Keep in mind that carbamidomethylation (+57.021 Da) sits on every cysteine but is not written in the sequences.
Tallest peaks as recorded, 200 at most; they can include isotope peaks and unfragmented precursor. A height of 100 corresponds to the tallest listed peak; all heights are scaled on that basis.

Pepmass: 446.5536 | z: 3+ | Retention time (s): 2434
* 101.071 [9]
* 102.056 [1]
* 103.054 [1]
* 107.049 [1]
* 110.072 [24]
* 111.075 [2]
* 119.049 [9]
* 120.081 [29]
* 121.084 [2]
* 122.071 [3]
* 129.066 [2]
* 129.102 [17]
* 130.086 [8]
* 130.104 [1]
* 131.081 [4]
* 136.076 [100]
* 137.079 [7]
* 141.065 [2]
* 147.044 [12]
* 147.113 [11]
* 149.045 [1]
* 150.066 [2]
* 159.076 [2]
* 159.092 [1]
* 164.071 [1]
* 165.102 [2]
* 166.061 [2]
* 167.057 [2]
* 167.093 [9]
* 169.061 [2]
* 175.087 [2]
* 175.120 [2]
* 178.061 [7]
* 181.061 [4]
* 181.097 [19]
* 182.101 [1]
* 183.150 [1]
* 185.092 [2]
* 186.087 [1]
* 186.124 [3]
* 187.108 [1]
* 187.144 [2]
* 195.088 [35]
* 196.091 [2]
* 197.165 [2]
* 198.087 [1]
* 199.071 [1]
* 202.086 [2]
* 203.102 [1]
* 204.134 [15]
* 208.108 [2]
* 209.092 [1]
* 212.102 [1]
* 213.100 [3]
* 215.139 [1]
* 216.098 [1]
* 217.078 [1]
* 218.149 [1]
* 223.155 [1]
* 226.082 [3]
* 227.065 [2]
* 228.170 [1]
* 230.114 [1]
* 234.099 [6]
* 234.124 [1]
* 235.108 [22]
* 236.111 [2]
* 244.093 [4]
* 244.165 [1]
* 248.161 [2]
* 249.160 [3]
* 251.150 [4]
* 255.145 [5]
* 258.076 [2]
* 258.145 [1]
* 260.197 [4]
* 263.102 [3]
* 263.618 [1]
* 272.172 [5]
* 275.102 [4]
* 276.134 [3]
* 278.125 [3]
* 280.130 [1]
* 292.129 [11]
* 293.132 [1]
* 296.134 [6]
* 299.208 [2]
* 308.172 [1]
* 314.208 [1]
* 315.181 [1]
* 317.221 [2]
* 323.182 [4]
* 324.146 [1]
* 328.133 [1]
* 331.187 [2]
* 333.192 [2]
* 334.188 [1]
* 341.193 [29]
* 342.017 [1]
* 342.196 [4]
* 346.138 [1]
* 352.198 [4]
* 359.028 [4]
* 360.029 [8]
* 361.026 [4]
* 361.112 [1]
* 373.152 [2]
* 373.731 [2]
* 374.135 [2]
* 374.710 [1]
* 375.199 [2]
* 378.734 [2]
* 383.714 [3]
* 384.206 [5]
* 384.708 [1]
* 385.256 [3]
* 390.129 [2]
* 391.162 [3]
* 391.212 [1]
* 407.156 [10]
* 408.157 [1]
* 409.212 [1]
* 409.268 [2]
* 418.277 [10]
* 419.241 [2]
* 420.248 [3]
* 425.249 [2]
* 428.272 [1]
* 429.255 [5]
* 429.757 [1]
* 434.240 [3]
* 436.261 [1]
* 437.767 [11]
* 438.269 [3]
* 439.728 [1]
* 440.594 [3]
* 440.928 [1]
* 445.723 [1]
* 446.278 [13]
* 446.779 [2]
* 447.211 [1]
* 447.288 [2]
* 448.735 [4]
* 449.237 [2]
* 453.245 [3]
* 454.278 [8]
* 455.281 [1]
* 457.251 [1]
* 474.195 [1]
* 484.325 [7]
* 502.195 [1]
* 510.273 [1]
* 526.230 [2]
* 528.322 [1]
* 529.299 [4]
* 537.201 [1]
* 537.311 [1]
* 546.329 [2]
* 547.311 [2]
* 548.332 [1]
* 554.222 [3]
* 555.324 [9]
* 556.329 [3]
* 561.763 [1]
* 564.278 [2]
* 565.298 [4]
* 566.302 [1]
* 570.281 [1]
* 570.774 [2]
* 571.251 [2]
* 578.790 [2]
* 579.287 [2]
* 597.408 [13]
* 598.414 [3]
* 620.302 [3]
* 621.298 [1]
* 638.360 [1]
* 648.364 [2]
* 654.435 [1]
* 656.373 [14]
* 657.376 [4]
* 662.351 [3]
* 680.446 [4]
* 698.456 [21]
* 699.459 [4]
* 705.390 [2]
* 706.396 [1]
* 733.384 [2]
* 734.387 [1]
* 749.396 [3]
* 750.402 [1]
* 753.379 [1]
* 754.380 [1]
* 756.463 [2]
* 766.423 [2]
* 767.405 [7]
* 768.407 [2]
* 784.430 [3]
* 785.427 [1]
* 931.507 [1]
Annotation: 147.113 = y1 +K | 204.134 = y2 +G | 341.193 = y3 +H | 454.278 = y4 +I | 555.324 = y5 +T | 656.373 = y6 +T | 784.430 = y7 +Q | 931.507 = y8 +F | 292.129 = b2 +YQ | 407.156 = b3 +D | 554.222 = b4 +F | 129.102 = y1-18 | 130.086 = y1-17 | 186.124 = y2-18 | 187.108 = y2-17 | 323.182 = y3-18 | 537.311 = y5-18 | 638.360 = y6-18 | 766.423 = y7-18 | 767.405 = y7-17 | 383.714 = y7-18^2 | 384.206 = y7-17^2 | 457.251 = y8-18^2 | 578.790 = y10-18^2 | 275.102 = b2-17 | 390.129 = b3-17 | 537.201 = b4-17 | 526.230 = a4 | 185.092 = internal-TT-18 | 187.144 = internal-TI-28 | 203.102 = internal-TT | 212.102 = internal-QT-18 | 215.139 = internal-TI | 216.098 = internal-QD-28 | 223.155 = internal-IH-28 | 230.114 = internal-QT | 235.108 = internal-DF-28 | 244.093 = internal-QD | 251.150 = internal-IH | 263.102 = internal-DF | 276.134 = internal-FQ | 308.172 = internal-IHG | 334.188 = internal-TIH-18 | 352.198 = internal-TIH | 391.162 = internal-QDF | 453.245 = internal-TTIH | 101.071 = immonium Q | 110.072 = immonium H | 120.081 = immonium F | 136.076 = immonium Y | 111.075 = immonium H+i | 121.084 = immonium F+i | 130.104 = y1-18+i | 137.079 = immonium Y+i | 236.111 = internal-DF-28+i | 293.132 = b2+i | 342.196 = y3+i | 384.708 = y7-17^2+i | 408.157 = b3+i | 455.281 = y4+i | 556.329 = y5+i | 579.287 = y10-18^2+i | 657.376 = y6+i | 768.407 = y7-17+i | 785.427 = y7+i
Ranking:
1. YQDFQTTIHGK 99%
Theoretical neutral mass: 1336.6412 Da; Intensity explained: 51%; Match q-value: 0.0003; Neutral mass: 1336.639 Da; Order not shown by the fragments: Y1-Q2
Probably co-isolated: GHTLVIPR [z=2] - 175.120 = y1 | 195.088 = b2 | 272.172 = y2 | 296.134 = b3 | 385.256 = y3 | 484.325 = y4 | 597.408 = y5 | 698.456 = y6

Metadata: organism=Segatella baroniae B14. Protein extraction, SDS-PAGE, in-gel tryptic digest, STAGE tips; nano-LC (C18, 110 min gradient) on Q Exactive HF-X, label-free quantification with MaxQuant. Sample details: strain: B14; material: cells; medium: M2-B. Cleavage enzyme: trypsin. These are HCD spectra.